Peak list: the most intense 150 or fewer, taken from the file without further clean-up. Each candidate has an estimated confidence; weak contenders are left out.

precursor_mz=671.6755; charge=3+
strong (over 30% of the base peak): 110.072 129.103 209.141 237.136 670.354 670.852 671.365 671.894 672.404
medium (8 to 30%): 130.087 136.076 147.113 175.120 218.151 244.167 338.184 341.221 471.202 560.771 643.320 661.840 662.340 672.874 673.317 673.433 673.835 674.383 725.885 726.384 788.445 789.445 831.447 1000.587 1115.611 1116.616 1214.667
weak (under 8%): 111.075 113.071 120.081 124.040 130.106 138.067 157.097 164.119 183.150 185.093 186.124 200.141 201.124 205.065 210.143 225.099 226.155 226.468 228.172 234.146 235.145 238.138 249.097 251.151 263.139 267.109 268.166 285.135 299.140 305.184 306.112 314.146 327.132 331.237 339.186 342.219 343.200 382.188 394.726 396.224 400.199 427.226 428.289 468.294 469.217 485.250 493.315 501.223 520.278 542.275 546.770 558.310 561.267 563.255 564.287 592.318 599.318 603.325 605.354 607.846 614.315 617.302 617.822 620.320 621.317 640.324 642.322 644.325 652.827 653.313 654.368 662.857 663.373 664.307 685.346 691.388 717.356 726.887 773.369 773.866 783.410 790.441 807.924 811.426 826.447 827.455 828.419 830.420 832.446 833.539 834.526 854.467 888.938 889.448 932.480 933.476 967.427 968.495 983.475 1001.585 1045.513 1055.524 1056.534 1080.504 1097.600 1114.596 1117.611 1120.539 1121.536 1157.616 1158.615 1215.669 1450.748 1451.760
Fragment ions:
110.072: H immonium
129.103: y1-H2O
209.141: a2
237.136: b2
147.113: y1
136.076: Y immonium
831.447: y7
725.885: y13++
726.384: y13++ M+1
218.151: y2
130.087: y1-NH3
400.199: b3
773.369: b13++
832.446: y7 M+1
382.188: b3-H2O
620.320: int(PGLQSH)
210.143: a2 M+1
726.887: y13++ M+2
563.255: b4
331.237: y3
468.294: y4
1450.748: y13
1055.524: y9
773.866: b13++ M+1
130.106: y1-H2O M+1
111.075: H immonium M+1
685.346: int(PEHHIA)
501.223: int(HPEH)
238.138: b2 M+1
889.448: b15-H2O++
830.420: b7
200.141: y2-H2O
640.324: b11++
201.124: y2-NH3
605.354: y5
968.495: y8
888.938: y15++
1451.760: y13 M+1
1045.513: b9
1056.534: y9 M+1
268.166: int(PGL)
396.224: int(PGLQ)
Proposed sequence: HVYYPGLQSHPEHHIAK, high, 99%
Modified residues: none | Molecular formula: C93H133N27O24 | Calculated mass: 2012.0017 Da | Explained intensity: 36% | Bond coverage: 13 of 16 | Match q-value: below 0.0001 | Measured neutral mass: 2012.005 Da

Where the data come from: The protease used was trypsin. Peptide fragmentation: HCD.